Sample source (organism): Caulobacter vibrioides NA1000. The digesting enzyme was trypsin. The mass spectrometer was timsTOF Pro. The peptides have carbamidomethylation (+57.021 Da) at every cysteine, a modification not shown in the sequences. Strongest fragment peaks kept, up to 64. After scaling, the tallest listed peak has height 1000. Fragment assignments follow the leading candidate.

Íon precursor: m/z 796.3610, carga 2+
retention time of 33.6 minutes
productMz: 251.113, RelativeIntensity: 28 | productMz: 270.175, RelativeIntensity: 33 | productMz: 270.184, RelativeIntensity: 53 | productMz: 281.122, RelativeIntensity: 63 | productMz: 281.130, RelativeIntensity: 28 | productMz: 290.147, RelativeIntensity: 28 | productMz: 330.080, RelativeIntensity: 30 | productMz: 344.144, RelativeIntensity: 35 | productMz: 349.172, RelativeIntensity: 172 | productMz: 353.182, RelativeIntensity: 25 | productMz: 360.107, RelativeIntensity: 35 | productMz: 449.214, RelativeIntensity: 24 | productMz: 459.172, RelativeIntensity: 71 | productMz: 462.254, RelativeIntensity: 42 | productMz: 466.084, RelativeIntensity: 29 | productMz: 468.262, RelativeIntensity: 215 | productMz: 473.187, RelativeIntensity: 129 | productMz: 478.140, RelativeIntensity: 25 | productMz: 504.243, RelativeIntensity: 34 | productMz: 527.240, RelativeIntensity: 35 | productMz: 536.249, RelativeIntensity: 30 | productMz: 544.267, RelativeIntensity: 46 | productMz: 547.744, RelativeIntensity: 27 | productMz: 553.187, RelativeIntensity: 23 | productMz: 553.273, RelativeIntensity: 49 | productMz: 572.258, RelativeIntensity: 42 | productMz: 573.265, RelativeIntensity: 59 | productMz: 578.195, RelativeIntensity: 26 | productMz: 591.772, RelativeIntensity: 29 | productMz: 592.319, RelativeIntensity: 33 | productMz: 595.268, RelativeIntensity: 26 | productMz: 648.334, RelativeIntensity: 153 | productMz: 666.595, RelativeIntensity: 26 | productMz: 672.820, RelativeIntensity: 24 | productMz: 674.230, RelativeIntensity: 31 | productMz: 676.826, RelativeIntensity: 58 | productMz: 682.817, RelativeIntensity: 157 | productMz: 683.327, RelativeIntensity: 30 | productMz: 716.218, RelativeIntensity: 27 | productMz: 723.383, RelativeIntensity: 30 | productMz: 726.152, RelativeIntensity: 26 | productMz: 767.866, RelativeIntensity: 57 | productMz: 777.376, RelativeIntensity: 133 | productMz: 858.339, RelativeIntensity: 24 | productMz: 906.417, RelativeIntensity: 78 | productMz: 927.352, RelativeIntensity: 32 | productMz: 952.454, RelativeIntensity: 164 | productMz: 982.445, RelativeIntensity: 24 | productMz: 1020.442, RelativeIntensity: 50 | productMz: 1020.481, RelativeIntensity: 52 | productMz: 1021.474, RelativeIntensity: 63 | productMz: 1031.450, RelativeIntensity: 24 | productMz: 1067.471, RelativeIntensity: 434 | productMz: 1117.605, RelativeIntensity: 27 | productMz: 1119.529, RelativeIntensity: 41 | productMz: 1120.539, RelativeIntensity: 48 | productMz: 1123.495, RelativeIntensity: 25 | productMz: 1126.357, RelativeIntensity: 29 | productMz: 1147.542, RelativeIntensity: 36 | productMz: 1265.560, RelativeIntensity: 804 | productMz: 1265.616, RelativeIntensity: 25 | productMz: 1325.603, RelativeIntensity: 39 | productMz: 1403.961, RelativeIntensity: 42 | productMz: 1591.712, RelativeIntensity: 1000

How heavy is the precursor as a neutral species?
1590.707 Da, where the mass equals 2 times (m/z − 1.00728).

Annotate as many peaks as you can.
349.17 y3; 462.25 y4; 648.33 y5; 777.38 y6; 906.42 y7; 1119.53 y9; 344.14 b3; 473.19 b4; 572.26 b5; 927.35 b8-NH3; 1591.71 prec; 1120.54 y9 isotope

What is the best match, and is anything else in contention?
- IN[Deamidated]DEVNEEWISDK [almost certain]

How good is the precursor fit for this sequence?
Taking 796.3598 as the calculated m/z, the error equals +1.6 ppm.

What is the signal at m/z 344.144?
The m/z 344.144 peak is b3, meaning the first 3 residues (IND), charge 1+.

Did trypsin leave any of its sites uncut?
None were missed.